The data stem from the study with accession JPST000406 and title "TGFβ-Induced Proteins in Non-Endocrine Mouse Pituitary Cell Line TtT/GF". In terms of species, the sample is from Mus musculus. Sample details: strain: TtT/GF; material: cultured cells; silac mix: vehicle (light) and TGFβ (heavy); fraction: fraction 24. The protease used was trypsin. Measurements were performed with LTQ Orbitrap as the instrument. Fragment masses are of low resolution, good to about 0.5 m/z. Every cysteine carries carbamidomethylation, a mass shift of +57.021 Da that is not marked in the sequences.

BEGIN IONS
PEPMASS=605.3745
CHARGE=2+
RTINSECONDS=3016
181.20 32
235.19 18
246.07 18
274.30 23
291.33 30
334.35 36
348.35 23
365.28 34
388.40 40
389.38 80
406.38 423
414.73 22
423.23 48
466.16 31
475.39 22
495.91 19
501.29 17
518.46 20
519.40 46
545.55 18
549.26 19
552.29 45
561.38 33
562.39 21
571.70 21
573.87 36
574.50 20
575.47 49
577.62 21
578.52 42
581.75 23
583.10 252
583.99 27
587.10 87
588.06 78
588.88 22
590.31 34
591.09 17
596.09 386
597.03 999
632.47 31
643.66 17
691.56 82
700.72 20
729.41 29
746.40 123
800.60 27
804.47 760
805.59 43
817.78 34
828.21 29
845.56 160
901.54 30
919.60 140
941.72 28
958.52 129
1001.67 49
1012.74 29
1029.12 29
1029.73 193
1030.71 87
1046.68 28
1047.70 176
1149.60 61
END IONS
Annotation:
m/z 181.20: y1
m/z 365.28: y3
m/z 578.52: y5
m/z 691.56: y6
m/z 804.47: y7
m/z 919.60: y8
m/z 1047.70: y9
m/z 291.33: b2
m/z 406.38: b3
m/z 519.40: b4
m/z 632.47: b5
m/z 746.40: b6
m/z 845.56: b7
m/z 958.52: b8
m/z 1029.73: b9
m/z 348.35: y3-17
m/z 561.38: y5-17
m/z 901.54: y8-18
m/z 274.30: b2-17
m/z 388.40: b3-18
m/z 389.38: b3-17
m/z 729.41: b6-17
m/z 941.72: b8-17
m/z 1012.74: b9-17
m/z 1001.67: a9
m/z 596.09: p-18(2+)
m/z 805.59: y7+i
m/z 1030.71: b9+i
Matches:
1) R(+6.02)QDLLNVLAR(+6.02) (firm, 99%)
Mods: a heavy SILAC label on R1 and a heavy SILAC label on R10
Formula: C39[13C]12H92N18O15
Error: -3.9 ppm
Cleavages seen: 9 of 9
From protein: PAT complex subunit CCDC47 (Ccdc47, Q9D024)
Location: 227-236